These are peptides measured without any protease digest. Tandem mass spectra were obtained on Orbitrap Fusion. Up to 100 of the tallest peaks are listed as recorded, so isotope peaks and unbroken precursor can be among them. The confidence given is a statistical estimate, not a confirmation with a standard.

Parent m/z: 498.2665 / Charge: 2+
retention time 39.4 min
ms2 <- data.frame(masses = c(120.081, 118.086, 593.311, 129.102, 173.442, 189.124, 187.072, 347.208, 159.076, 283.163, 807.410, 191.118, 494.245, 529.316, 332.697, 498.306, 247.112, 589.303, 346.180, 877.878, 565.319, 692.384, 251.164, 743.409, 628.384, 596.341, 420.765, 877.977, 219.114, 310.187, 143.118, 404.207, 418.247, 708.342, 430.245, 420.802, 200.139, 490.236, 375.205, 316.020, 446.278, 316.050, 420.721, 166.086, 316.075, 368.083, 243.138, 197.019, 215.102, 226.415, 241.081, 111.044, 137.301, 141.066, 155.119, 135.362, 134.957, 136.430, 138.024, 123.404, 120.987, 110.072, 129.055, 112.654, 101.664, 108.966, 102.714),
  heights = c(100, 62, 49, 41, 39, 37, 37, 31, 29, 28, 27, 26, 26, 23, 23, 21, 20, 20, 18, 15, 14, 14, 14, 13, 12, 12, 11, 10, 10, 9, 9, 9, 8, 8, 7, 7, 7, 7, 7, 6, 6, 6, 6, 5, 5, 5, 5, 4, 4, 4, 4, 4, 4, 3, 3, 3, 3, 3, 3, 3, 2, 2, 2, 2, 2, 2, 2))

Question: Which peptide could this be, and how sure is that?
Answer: FAKM(+15.99)VVDAV
P(correct): 0.99

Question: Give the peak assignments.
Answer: F immonium 120.081 | y1 118.086 | b5 593.311 | y2 189.124 | internal-DA 187.072 | b3 347.208 | internal-DA-CO 159.076 | b7 807.410 | a2 191.118 | b4 494.245 | b5-CH4SO 529.316 | internal-M(+15.99)V 247.112 | internal-M(+15.99)VV 346.180 | a5 565.319 | b6 692.384 | b7-CH4SO 743.409 | b6-CH4SO 628.384 | b2 219.114 | b7++ 404.207 | b4-CH4SO 430.245 | internal-AK 200.139 | internal-KM(+15.99)V 375.205 | internal-VD 215.102